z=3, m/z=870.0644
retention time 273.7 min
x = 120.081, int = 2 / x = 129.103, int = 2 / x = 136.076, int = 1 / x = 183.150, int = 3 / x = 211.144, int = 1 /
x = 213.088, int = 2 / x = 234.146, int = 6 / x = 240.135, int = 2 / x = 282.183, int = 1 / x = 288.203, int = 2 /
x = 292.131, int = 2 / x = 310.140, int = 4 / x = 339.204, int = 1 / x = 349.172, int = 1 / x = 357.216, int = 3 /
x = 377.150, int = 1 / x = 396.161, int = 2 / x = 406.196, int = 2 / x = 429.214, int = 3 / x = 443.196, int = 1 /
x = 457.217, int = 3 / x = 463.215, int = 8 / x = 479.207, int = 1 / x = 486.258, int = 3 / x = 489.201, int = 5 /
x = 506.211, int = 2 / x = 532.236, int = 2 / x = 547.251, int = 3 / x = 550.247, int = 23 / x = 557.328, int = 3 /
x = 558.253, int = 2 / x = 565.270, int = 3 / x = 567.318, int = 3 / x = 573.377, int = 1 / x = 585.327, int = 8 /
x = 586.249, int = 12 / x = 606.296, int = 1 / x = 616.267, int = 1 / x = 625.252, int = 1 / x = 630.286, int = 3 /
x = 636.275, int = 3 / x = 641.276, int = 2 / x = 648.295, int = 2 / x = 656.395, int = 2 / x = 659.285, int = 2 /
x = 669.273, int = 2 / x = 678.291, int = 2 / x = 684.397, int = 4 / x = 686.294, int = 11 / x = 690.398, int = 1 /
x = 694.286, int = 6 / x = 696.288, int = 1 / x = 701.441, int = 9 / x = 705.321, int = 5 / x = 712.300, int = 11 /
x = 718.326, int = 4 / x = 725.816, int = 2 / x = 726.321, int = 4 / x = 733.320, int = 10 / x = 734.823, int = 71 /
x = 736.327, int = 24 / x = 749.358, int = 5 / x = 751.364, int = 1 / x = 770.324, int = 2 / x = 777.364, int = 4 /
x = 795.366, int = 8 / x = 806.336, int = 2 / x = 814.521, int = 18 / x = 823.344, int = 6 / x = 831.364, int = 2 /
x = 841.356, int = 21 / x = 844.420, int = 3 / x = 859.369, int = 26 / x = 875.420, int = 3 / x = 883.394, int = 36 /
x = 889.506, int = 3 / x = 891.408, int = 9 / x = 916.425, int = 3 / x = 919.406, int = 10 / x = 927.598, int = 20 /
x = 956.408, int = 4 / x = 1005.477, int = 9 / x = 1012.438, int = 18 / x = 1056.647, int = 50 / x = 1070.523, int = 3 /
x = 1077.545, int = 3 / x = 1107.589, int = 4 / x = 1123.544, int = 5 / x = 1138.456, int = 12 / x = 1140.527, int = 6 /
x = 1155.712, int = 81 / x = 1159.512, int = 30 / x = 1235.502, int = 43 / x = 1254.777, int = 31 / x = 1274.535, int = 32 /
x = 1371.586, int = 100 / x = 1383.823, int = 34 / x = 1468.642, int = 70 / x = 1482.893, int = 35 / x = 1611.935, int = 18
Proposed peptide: ATYQTM(ox)FPIAPPDFEFWSGGDSK (confidence 99%)
Mods: oxidation on M6 | Error: +3.3 ppm | Intensity explained: 53% | From protein: SAG-related sequence SRS25 (BN1205_035070, B9PSP5) | Position in protein: 85-107 | Taxon: Toxoplasma gondii | Measured neutral mass: 2607.171 Da | Order not fixed by the main ion series: A1-T5, I9-A10, S22-K23
Assignments: 120.08 is immonium F; 129.10 is y1-H2O; 136.08 is immonium Y; 183.15 is PI-CO internal; 211.14 is PI internal; 213.09 is PD internal; 234.15 is y2; 282.18 is PIA internal; 292.13 is YQ internal; 310.14 is PPD internal; 349.17 is y3; 377.15 is QTM(ox) internal; 396.16 is TM(ox)F internal; 406.20 is y4; 463.22 is y5; 489.20 is PDFE internal; 532.24 is y6-H2O; 547.25 is b5-H2O; 550.25 is y6; 565.27 is b5; 586.25 is PPDFE internal; 686.29 is y12(2+); 694.29 is b6-H2O; 712.30 is b6; 718.33 is y7-H2O; 725.82 is y13-H2O(2+); 733.32 is PPDFEF internal; 734.82 is y13(2+); 736.33 is y7; 795.37 is b7-CH4SO; 841.36 is b7-H2O; 859.37 is b7; 875.42 is y16(2+); 883.39 is y8; 956.41 is b8; 1012.44 is y9; 1159.51 is y10; 1274.54 is y11; 1371.59 is y12; 1468.64 is y13

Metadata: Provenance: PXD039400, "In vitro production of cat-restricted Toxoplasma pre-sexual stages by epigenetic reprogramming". Species in the dataset: Homo sapiens and Toxoplasma gondii RH. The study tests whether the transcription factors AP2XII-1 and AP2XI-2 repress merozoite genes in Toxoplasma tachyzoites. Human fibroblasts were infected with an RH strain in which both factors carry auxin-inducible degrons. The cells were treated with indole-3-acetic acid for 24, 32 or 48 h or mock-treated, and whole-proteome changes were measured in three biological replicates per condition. Sample details: strain: RH AP2XII-1 mAID / AP2XI-2 mAID; material: infected human foreskin fibroblast cells; genotype: AP2XII-1 and AP2XI-2 conditional double knockdown (auxin-inducible degron); treatment: indole-3-acetic acid (AP2 depletion); time: 48 h; medium: DMEM with 10% fetal bovine serum. Peptides were generated by digestion with trypsin. Note that the instrument was Q Exactive HF.